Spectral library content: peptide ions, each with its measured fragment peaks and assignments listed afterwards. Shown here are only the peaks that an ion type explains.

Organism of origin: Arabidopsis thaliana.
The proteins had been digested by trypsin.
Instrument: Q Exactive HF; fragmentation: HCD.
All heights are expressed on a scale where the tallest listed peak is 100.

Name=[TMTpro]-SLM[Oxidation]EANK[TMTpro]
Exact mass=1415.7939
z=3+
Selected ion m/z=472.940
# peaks
102.055	18 <imm E>;
305.214	45 <tag ion>;
364.252	5 <a1+>;
392.246	50 <b1+>;
451.320	58 <y1+>;
477.336	13 <a2+>;
487.321	11 <b2-H2O+>;
505.331	100 <b2+>;
548.335	7 <y2-NH3+>;
565.363	32 <y2+>;
588.368	10 <b3-CH4SO+>;
636.401	5 <y3+>;
652.366	17 <b3+>;
717.411	7 <b4-CH4SO+>;
781.406	9 <b4+>
Conf.: near certain, 99%

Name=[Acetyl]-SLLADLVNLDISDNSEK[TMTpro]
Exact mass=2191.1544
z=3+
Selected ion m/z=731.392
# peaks
183.113	4 <int IS-H2O>;
185.129	5 <int LA>;
185.165	5 <int LV-CO>;
199.181	6 <int LL-CO>;
200.139	15 <int NL-CO>;
201.123	23 <int IS>;
202.082	4 <int NS>;
203.066	4 <int SD>;
213.160	5 <int LV>;
214.118	19 <int VN>;
225.123	100 <b2-H2O+>;
227.175	6 <int LL>;
228.134	31 <int NL>;
229.118	24 <int DL>;
230.077	5 <int DN>;
243.134	79 <b2+>;
300.155	45 <int LAD>;
305.214	10 <tag ion>;
317.109	4 <int SDN>;
327.203	9 <int LVN>;
328.187	8 <int DLV>;
328.223	19 <a3+>;
343.161	25 <int NLD>;
356.218	79 <b3+>;
399.223	5 <int ADLV>;
413.239	14 <int LLAD>;
427.255	27 <b4+>;
442.230	15 <int DLVN>;
451.320	82 <y1+>;
456.245	4 <int NLDI>;
524.271	4 <b5-H2O+>;
542.282	21 <b5+>;
562.352	8 <y2-H2O+>;
580.362	38 <y2+>;
649.383	5 <y3-H2O+>;
655.366	8 <b6+>;
667.394	32 <y3+>;
764.411	8 <y4-NH3+>;
781.436	21 <y4+>;
879.438	6 <y5-NH3+>;
896.463	14 <y5+>;
965.484	7 <y6-H2O+>
Conf.: near certain, 99%

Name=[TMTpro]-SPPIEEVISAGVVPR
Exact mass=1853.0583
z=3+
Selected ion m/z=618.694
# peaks
102.055	54 <imm E>;
175.119	24 <y1+>;
183.113	13 <int IS-H2O>;
183.149	23 <int PI-CO>;
197.128	12 <int VP>;
201.123	19 <int IS>;
211.144	11 <int PI>;
229.118	11 <int EV>;
231.098	9 <int EE-CO>;
241.082	17 <int EE-H2O>;
255.145	42 <y2-NH3+>;
259.092	32 <int EE>;
272.172	36 <y2+>;
305.214	22 <tag ion>;
315.166	15 <int SAGV>;
340.187	8 <int PIE>;
371.240	13 <y3+>;
392.246	96 <b1+>;
437.238	15 <int PPIE>;
470.309	11 <y4+>;
471.286	11 <b2-H2O+>;
489.299	12 <b2+>;
527.329	65 <y5+>;
566.282	19 <int PPIEE>;
598.366	42 <y6+>;
671.440	11 <a4+>;
685.398	100 <y7+>;
699.435	66 <b4+>;
798.482	60 <y8+>;
828.477	34 <b5+>;
897.550	13 <y9+>
Conf.: near certain, 99%